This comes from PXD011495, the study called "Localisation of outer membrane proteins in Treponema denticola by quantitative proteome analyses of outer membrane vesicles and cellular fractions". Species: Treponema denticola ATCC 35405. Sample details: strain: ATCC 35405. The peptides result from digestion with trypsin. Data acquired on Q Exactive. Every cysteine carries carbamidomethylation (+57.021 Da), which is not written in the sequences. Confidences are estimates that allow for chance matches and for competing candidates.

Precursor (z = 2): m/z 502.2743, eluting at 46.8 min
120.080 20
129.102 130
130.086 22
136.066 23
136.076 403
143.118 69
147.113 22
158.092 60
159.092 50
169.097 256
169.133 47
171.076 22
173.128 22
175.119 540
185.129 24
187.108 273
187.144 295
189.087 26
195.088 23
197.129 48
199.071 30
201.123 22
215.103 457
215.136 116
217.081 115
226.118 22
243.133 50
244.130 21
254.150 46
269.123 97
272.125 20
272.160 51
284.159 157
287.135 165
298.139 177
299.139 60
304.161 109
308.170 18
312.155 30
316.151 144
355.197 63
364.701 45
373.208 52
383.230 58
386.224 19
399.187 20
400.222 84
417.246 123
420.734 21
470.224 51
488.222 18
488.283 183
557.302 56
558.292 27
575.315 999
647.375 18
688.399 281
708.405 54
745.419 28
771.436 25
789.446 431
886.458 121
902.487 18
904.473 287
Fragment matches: y5+ (575.315); y1+ (175.119); b2+ (215.103); y7+ (789.446); y8+ (904.473); y6+ (688.399); a2+ (187.108); y4+ (488.283); b3-H2O+ (298.139); y2-NH3+ (287.135); b3+ (316.151); y3+ (417.246); y8-H2O+ (886.458); int. DT (217.081); y2+ (304.161); y3-NH3+ (400.222); y1-NH3+ (158.092); y5-H2O+ (557.302); int. TLSA (373.208); int. LSA (272.160); int. IE (243.133); int. LSA-H2O (254.150); int. DT-H2O (199.071); y5-NH3+ (558.292); int. DT-CO (189.087); y7-H2O+ (771.436); int. AI (185.129); int. LS (201.123); int. LS-CO (173.128); y7-H2O++ (386.224)
Match: VDTLSAIER [0.99]
Chemical formula: C42H74N12O16; Cleavages seen: 8 of 8; Protein's organism: Treponema denticola